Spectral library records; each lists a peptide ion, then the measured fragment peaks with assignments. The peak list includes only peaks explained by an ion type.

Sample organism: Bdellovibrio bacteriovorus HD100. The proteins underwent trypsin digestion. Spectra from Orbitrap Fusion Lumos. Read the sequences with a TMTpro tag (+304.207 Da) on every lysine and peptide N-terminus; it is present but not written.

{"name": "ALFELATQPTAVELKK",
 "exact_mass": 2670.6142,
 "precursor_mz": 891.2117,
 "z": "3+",
 "m_z": [765.446, 747.481, 878.529, 1493.953, 949.568, 489.336, 376.252, 636.403, 451.320, 1125.748, 1050.615, 1178.673, 883.620, 1032.601, 996.707, 1160.663, 885.539, 305.214, 563.378, 498.857, 1224.819, 348.257, 612.910, 442.315, 737.456, 390.202, 608.410, 648.433, 230.113, 1396.905, 1723.063, 270.144, 498.254, 738.469, 277.118],
 "abundance": [1000, 593, 557, 503, 448, 400, 393, 342, 313, 302, 277, 275, 210, 204, 193, 193, 171, 145, 137, 134, 114, 94, 94, 73, 72, 71, 70, 69, 62, 61, 60, 59, 52, 46, 45],
 "label": ["b4", "y8^2", "b5", "y8", "b6", "b2", "b1", "b3", "y1", "y4", "b7", "b8", "y2", "b7-H2O", "y3", "b8-H2O", "precursor-NH3^3", "tag ion", "y4^2", "y3^2", "y5", "a1", "y5^2", "y2^2", "a4", "LFE internal", "a3", "y6^2", "TQ internal", "y7", "y10", "PTA internal", "PTAVE internal", "y8-H2O^2", "FE internal"]}
Certainty: 0.99